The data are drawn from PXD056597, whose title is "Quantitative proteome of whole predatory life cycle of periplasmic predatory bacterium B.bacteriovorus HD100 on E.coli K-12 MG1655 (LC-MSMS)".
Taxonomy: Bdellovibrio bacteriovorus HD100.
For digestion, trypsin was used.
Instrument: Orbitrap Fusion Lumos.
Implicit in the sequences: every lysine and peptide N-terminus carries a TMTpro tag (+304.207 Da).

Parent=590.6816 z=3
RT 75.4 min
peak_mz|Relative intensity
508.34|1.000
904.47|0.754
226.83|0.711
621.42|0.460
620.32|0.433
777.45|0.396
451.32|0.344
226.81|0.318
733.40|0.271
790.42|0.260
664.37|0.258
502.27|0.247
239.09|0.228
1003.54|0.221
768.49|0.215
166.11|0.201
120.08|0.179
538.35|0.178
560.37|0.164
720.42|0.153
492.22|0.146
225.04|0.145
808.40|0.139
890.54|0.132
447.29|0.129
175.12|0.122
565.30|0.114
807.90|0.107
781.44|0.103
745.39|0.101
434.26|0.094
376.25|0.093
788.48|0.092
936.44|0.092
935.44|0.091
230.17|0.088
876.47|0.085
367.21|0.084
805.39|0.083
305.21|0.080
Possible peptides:
#1 MEVLIVNESK - 99%
Mods: only the fixed ones; Chemical formula: C66[13C]14H138N14[15N]4O23S; Monoisotopic mass: 1769.0254 Da; Precursor error: -1.4 ppm; Share of listed intensity explained: 18%; Backbone bonds with an ion: 7 of 9; Organism: Bdellovibrio bacteriovorus; Observed mass: 1769.023 Da
Fragment matches:
y1: 451.32
y2: 538.35
y4: 781.44
b2: 565.30
b3: 664.37
b4: 777.45
b5: 890.54
tag ion: 305.21